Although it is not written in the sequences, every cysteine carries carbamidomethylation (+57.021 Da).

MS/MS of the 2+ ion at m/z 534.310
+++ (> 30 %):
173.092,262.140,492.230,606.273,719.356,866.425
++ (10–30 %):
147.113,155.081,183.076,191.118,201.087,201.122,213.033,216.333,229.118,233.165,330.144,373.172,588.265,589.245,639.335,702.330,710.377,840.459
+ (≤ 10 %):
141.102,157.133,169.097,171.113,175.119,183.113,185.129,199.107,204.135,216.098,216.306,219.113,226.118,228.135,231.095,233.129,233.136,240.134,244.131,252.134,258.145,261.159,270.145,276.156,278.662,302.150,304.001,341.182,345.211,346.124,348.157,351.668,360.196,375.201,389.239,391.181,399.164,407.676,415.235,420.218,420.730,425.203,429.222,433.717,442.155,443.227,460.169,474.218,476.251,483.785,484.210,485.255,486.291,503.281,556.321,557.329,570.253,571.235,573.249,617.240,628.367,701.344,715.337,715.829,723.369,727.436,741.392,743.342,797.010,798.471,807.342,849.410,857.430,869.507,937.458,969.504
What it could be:
1) TPAAVAAPIEK, strong
Modifications: none
Monoisotopic mass: 1066.6023 Da
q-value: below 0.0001
Source protein: CAP-Gly domain containing linker protein 1 (CLIP1, A0A3Q1MMB2)
Position in protein: 25-35
Organism: Bos taurus
Residues whose order the peaks leave open: none
Peak identities:
ion	m/z
y1 +K	147.113
y2 +E	276.156
y3 +I	389.239
y4 +P	486.291
y5 +A	557.329
y6 +A	628.367
y7 +V	727.436
y8 +A	798.471
y9 +A	869.507
y10++ +P	483.785
b2 +TP	199.107
b3 +A	270.145
b4 +A	341.182
y2-H2O	258.145
b3-H2O	252.134
a2	171.113
Looks chimeric with: EAFLNTEDK (2+, m/z 533.76): b2 201.087, y2 262.140, b3 348.157, y3 391.181, y4 492.230, y5 606.273, y6 719.356, y7 866.425, y8 937.458

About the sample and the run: The specimen is from Bos taurus. Tissue homogenised with beads, protein extracted and digested with the PreOmics iST kit; peptides in 3% acetonitrile/0.1% formic acid analysed by label-free nanoLC-MS/MS on an M-Class UPLC coupled to a Q Exactive HF-X; MaxQuant/Andromeda search. Enzymatic digestion was performed using trypsin. Note that fragmentation was by HCD.